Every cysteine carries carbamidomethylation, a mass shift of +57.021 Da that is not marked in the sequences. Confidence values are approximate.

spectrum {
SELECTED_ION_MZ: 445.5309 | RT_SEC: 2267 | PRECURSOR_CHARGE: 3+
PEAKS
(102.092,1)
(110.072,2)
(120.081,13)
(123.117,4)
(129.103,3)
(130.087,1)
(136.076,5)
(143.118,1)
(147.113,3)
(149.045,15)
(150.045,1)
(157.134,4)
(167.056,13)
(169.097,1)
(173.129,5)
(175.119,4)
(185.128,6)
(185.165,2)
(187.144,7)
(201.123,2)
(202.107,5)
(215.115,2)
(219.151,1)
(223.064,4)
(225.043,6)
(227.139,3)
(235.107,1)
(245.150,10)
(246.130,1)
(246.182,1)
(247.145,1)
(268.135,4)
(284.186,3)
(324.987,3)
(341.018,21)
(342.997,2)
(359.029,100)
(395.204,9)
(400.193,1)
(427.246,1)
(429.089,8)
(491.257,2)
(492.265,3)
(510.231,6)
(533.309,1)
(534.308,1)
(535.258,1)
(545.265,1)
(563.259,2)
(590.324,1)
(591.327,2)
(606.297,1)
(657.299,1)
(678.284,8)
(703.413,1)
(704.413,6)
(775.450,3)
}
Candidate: ARDGYDFDGYR
How sure: 99%
Modified residues: none
Calculated monoisotopic mass: 1333.5687 Da
Bonds covered: 6 of 10
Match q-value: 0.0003
From protein: RRM domain-containing protein (Esi_0053_0089, D8LPT5)
Residues: 111-121
Order not fixed by the main ion series: A1-G4, G9-Y10
Interpreted peaks: 120.081 [immonium F] | 136.076 [immonium Y] | 175.119 [y1] | 395.204 [y3] | 400.193 [b4] | 510.231 [y4] | 563.259 [b5] | 657.299 [y5] | 678.284 [b6]

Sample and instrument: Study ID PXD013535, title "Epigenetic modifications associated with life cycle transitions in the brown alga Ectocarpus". The biological source of the sample is Ectocarpus siliculosus. Digested with trypsin. Acquisition: HCD on Q Exactive HF-X.